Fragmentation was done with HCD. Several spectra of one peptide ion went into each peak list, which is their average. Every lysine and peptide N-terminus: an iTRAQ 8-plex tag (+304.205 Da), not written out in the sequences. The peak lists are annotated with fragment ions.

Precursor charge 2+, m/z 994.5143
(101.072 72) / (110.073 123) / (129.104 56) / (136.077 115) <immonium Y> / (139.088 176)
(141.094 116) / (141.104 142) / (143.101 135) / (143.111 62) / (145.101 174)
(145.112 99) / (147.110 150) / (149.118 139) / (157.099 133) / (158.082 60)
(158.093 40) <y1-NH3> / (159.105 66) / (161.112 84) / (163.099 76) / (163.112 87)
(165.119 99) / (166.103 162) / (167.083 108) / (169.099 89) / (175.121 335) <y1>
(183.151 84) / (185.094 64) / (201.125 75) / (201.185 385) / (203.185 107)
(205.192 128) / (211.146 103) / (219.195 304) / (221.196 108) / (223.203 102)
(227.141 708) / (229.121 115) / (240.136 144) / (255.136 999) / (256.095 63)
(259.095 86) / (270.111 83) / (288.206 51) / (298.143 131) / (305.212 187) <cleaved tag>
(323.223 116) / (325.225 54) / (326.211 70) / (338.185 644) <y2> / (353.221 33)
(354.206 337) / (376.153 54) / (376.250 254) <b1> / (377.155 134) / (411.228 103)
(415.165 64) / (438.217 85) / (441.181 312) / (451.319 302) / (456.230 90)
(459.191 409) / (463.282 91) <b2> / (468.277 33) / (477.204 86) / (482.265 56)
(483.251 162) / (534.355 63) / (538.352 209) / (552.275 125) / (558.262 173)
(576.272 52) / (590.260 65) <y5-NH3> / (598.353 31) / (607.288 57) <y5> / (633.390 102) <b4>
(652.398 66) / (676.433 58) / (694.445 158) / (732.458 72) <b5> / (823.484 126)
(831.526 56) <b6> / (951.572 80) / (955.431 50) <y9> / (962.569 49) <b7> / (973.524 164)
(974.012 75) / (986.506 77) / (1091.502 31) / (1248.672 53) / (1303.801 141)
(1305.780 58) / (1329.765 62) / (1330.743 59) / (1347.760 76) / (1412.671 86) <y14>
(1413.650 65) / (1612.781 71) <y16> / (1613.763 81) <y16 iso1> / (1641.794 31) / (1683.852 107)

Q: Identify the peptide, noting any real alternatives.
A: ASLGVVMAAGGYPGDYR
Estimated probability: 0.99